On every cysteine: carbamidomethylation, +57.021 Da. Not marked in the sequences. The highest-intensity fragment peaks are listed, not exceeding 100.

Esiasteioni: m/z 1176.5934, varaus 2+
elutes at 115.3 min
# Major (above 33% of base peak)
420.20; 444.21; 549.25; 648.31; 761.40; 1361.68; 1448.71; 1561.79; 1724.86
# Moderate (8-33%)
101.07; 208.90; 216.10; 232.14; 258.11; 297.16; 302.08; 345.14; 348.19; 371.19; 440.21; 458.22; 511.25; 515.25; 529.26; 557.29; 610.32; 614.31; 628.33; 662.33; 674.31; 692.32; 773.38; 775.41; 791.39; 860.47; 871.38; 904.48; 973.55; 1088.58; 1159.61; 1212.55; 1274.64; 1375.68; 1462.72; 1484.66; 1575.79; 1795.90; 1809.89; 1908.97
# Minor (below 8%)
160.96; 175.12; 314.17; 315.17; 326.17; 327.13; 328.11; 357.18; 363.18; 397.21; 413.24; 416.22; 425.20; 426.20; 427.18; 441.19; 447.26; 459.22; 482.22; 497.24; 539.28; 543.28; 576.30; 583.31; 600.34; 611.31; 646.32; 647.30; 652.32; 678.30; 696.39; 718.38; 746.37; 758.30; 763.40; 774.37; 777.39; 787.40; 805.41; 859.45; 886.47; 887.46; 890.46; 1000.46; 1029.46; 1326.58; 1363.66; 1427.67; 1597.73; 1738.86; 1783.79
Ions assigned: 101.07 (immonium Q), 175.12 (y1), 216.10 (internal SQ), 232.14 (y2), 258.11 (internal QE), 297.16 (b3-H2O), 314.17 (internal ELA), 315.17 (b3), 327.13 (internal SQE-H2O), 345.14 (internal SQE), 348.19 (internal LAY), 363.18 (y3), 371.19 (internal QEL), 416.22 (a4), 420.20 (y4), 426.20 (b4-H2O), 427.18 (b4-NH3), 444.21 (b4), 458.22 (internal SQEL), 539.28 (b5-H2O), 549.25 (y5), 557.29 (b5), 600.34 (a6), 610.32 (b6-H2O), 611.31 (b6-NH3), 628.33 (b6), 648.31 (y6), 761.40 (y7), 763.40 (a7), 773.38 (b7-H2O), 774.37 (b7-NH3), 791.39 (b7), 860.47 (y8), 886.47 (b8-H2O), 887.46 (b8-NH3), 904.48 (b8), 973.55 (y9), 1088.58 (y10), 1159.61 (y11), 1274.64 (y12), 1361.68 (y13), 1448.71 (y14), 1561.79 (y15), 1724.86 (y16), 1795.90 (y17), 1908.97 (y18)
Best match: VSQELAYLSSDADLVIVEGMGR (confident)
Elemental formula: C101H166N26O36S
Calculated mass: 2351.1679 Da
Share of listed intensity explained: 70%
Bonds covered: 19 of 21
Precursor neutral mass: 2351.172 Da
Residues whose order the peaks leave open: V1-Q3

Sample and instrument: The sample analysed here came from Arabidopsis thaliana. Experimental condition: strain: Columbia-0; genotype: wild type. The proteins were cleaved with trypsin. Run on Q Exactive HF, fragmented with HCD.